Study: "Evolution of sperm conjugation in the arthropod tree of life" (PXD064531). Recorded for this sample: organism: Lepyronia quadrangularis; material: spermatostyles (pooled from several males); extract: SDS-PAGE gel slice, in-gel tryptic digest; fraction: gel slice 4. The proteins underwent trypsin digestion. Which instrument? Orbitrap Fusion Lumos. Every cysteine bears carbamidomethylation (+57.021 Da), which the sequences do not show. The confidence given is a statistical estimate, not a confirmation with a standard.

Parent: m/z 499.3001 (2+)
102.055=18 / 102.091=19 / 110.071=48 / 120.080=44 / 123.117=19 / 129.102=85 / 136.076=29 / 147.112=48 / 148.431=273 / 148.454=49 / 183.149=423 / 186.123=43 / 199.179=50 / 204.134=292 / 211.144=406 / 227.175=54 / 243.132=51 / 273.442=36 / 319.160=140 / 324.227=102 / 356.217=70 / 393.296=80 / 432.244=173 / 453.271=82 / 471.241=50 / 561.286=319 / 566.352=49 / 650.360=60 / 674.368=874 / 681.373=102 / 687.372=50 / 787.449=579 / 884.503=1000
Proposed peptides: {"LLPVE[Methyl]DAVK": "doubtful"}
Observed mass: 996.586 Da
Peak annotations: 129.102 is y(1)-H2O, 147.112 is y(1), 183.149 is LP-CO internal, 199.179 is a(2), 211.144 is LP internal, 227.175 is b(2), 243.132 is VE[Methyl] internal, 324.227 is b(3), 432.244 is y(4), 453.271 is LPVE[Methyl] internal, 566.352 is b(5), 674.368 is y(6), 681.373 is b(6), 884.503 is y(8)